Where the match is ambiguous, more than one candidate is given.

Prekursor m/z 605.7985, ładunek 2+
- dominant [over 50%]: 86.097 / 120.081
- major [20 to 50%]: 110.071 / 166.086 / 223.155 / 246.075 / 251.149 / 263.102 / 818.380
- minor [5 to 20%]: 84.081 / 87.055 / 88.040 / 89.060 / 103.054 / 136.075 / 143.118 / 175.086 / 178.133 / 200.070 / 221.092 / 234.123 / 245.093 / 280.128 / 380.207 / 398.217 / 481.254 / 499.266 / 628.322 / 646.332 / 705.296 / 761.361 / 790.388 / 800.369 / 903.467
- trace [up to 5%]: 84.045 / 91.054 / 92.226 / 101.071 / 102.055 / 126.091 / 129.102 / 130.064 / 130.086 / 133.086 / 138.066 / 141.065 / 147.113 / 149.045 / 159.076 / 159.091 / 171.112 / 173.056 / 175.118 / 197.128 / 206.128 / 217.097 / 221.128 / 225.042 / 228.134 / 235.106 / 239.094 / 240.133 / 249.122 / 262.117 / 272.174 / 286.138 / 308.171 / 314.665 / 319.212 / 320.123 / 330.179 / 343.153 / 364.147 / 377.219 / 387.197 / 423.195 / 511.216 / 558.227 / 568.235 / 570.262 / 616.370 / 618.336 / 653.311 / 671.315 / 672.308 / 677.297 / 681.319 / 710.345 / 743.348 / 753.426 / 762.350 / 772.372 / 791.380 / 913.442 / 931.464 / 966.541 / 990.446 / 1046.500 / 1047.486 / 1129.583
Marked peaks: 166.086 is y1; 280.128 is y2; 251.149 is b2; 398.217 is b3; 499.266 is b4; 646.332 is b5; 761.361 is b6; 818.380 is b7; 931.464 is b8; 262.117 is y2-18; 263.102 is y2-17; 380.207 is b3-18; 481.254 is b4-18; 628.322 is b5-18; 314.665 is b5-18^2; 743.348 is b6-18; 800.369 is b7-18; 223.155 is a2; 618.336 is a5; 790.388 is a7; 903.467 is a8; 143.118 is GL-28 internal; 171.112 is GL internal; 173.056 is DG internal; 221.128 is FT-28 internal; 228.134 is LN internal; 249.122 is FT internal; 286.138 is DGL internal; 320.123 is FDG internal; 364.147 is TFD internal; 511.216 is FTFD internal; 86.097 is immonium L/I; 87.055 is immonium N; 88.040 is immonium D; 110.071 is immonium H; 120.081 is immonium F
Call: HIFTFDGLNF - near certain, 99%
PTMs: none; Molecular formula: C59H79N13O15; Theoretical neutral mass: 1209.5819 Da; Precursor mass error: +0.5 ppm; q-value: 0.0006; Neutral mass: 1209.582 Da

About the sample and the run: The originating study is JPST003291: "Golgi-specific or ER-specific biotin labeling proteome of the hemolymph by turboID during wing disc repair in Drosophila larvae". Sampled organism(s): Drosophila melanogaster. Experimental condition: material: larval hemolymph; genotype: fat body Mgat2-V5-TurboID (Golgi-targeted); treatment: wing disc ablation. Digestion protease: trypsin. The instrument was Q Exactive, and the fragmentation method was HCD.